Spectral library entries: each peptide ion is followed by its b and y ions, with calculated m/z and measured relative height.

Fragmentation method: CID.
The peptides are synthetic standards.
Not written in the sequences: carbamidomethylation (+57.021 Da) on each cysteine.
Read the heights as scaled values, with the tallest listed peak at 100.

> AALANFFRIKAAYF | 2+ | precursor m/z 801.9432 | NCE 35
256.166	8	b3
327.203	8	b4
329.150	23	y2
400.187	5	y3
434.756	6	y7 2+
441.246	8	b5
446.245	4	b8 2+
471.224	10	y4
502.787	2	b9 2+
508.290	2	y8 2+
566.835	19	b10 2+
581.824	8	y9 2+
588.314	18	b6
599.319	19	y5
602.353	39	b11 2+
637.872	100	b12 2+
638.846	25	y10 2+
674.364	27	y11 2+
712.403	25	y6
719.404	81	b13 2+
730.906	24	y12 2+
735.382	12	b7
766.425	23	y13 2+
868.504	12	y7
891.484	41	b8
1004.568	71	b9
1015.572	24	y8
1132.663	94	b10
1162.641	15	y9
1203.700	14	b11
1274.737	15	b12
1276.684	20	y10
1347.721	6	y11
1460.805	1	y12

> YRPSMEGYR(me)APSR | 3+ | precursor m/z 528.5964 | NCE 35
175.119	5	y1
215.624	2	y4 2+
262.151	3	y2
320.172	23	b2
359.204	10	y3
382.214	4	y6 2+
410.725	62	y7 2+
411.184	34	b7 2+
417.224	2	b3
430.241	18	y4
475.246	3	y8 2+
492.716	7	b8 2+
504.257	21	b4
540.766	3	y9 2+
577.774	8	b9 2+
584.282	8	y10 2+
600.358	3	y5
613.293	8	b10 2+
632.809	100	y11 2+
635.297	6	b5
661.819	2	b11 2+
705.335	29	b12 2+
764.340	29	b6
821.361	6	b7
984.424	5	b8

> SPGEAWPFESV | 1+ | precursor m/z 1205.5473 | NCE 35
442.193	3	b5
481.229	8	y4
578.282	100	y5
628.273	55	b6
725.325	3	b7
764.361	49	y6
835.398	6	y7
872.394	10	b8
1001.436	62	b9
1021.463	10	y9
1088.468	28	b10
1118.515	4	y10

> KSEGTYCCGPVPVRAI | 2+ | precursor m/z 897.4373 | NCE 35
345.177	2	b3
359.240	9	y3
402.198	1	b4
458.309	1	y4
484.771	2	y9 2+
503.246	1	b5
555.361	100	y5
654.430	2	y6
666.309	4	b6
725.352	1	y13 2+
751.482	8	y7
789.874	2	y14 2+
796.371	13	b14 2+
808.504	22	y8
826.340	3	b7
831.890	8	b15 2+
833.390	13	y15 2+
968.535	19	y9
986.371	4	b8
1043.392	3	b9
1128.565	28	y10
1239.513	57	b11
1291.629	16	y11
1392.676	4	y12
1435.634	7	b13
1449.698	20	y13
1578.740	7	y14
1665.772	11	y15

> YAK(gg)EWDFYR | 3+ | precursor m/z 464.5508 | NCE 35
169.595	2	y2 2+
175.119	6	y1
235.108	19	b2
239.126	2	b3 2+
243.129	20	y3 2+
300.642	15	y4 2+
303.648	12	b4 2+
338.182	52	y2
393.682	28	y5 2+
396.687	64	b5 2+
454.201	98	b6 2+
458.203	11	y6 2+
477.246	6	b3
485.251	100	y3
527.735	20	b7 2+
579.272	34	y7 2+
600.278	68	y4
606.288	32	b4
609.267	1	b8 2+
614.791	13	y8 2+
786.357	7	y5
792.367	10	b5
907.394	8	b6

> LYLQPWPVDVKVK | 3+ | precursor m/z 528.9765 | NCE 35
277.155	15	b2
390.239	4	b3
392.750	9	y7 2+
473.345	1	y4
518.297	9	b4
534.316	4	y9 2+
588.372	4	y5
598.345	9	y10 2+
615.350	1	b5
654.887	100	y11 2+
687.440	2	y6
736.419	12	y12 2+
784.493	22	y7
801.429	3	b6
1067.625	4	y9

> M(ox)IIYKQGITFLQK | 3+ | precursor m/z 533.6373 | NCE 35
261.127	14	b2
275.171	1	y2
318.689	4	y5 2+
374.211	16	b3
375.231	3	y6 2+
388.255	4	y3
425.728	3	b7 2+
482.270	6	b8 2+
613.351	37	y10 2+
636.372	28	y5
662.870	2	b11 2+
665.369	4	b5
669.893	100	y11 2+
726.900	13	b12 2+
749.456	2	y6
793.428	1	b6
806.477	8	y7
850.449	2	b7
934.536	3	y8
963.533	2	b8

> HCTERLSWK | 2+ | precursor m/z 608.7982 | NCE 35
298.097	31	b2
333.192	19	y2
399.145	4	b3
409.730	4	y6 2+
420.224	23	y3
442.706	19	b7 2+
460.253	8	y7 2+
528.187	19	b4
533.308	15	y4
535.745	100	b8 2+
540.269	81	y8 2+
684.288	15	b5
689.409	23	y5
797.372	15	b6
818.452	12	y6
884.404	19	b7
919.500	65	y7
1070.484	38	b8
1079.530	46	y8

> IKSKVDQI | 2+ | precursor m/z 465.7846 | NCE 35
242.186	29	b2
260.160	5	y2
329.218	2	b3
336.208	4	b6 2+
345.195	2	y6 2+
375.187	4	y3
400.237	17	b7 2+
409.243	41	y7 2+
457.313	59	b4
556.382	6	b5
602.351	4	y5
671.409	24	b6
689.383	100	y6
799.467	6	b7
817.478	7	y7

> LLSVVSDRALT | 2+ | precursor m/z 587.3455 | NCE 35
227.175	26	b2
314.207	11	b3
413.276	8	b4
430.745	2	y8 2+
435.756	3	b8 2+
471.274	5	b9 2+
474.261	18	y9 2+
512.344	6	b5
530.803	18	y10 2+
575.315	3	y5
662.347	2	y6
761.415	65	y7
860.484	18	y8
870.504	2	b8
947.516	100	y9
1060.600	2	y10

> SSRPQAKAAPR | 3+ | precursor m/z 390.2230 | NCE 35
175.119	6	y1
271.674	6	y5 2+
272.172	10	y2
278.646	3	b5 2+
307.193	5	y6 2+
314.164	5	b6 2+
331.172	8	b3
343.209	16	y3
378.212	13	b7 2+
414.246	100	y4
419.748	11	y8 2+
428.225	4	b4
449.249	5	b9 2+
497.775	5	b10 2+
541.315	6	y10 2+
542.341	9	y5
556.284	15	b5
613.378	3	y6
627.321	33	b6
755.416	4	b7

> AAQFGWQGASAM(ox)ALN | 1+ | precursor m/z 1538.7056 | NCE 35
661.309	3	b6
750.345	10	y8
789.368	10	b7
846.389	4	b8
878.404	10	y9
917.426	19	b9
1004.458	11	b10
1064.483	5	y10
1075.496	13	b11
1121.504	9	y11
1222.531	19	b12
1268.573	11	y12
1293.568	28	b13
1396.631	11	y13
1406.652	100	b14

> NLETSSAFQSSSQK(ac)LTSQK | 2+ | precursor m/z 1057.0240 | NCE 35
357.177	6	b3
362.203	18	y3
458.225	5	b4
463.251	35	y4
545.257	2	b5
568.301	2	y10 2+
576.335	28	y5
632.289	4	b6
703.326	13	b7
705.865	4	y12 2+
741.383	4	y13 2+
746.441	38	y6
769.360	2	b14 2+
828.415	8	y15 2+
850.394	19	b8
874.499	24	y7
876.426	5	b16 2+
878.939	36	y16 2+
919.942	2	b17 2+
943.461	25	y17 2+
961.531	41	y8
978.453	30	b9
983.971	9	b18 2+
1048.563	50	y9
1065.485	6	b10
1135.595	100	y10
1152.517	7	b11
1239.549	6	b12
1263.654	60	y11
1367.607	10	b13
1410.722	86	y12
1481.759	30	y13
1537.713	19	b14
1568.792	22	y14
1650.797	25	b15
1655.823	21	y15
1751.845	25	b16
1756.871	7	y16
1838.877	4	b17
1885.914	1	y17
1966.935	5	b18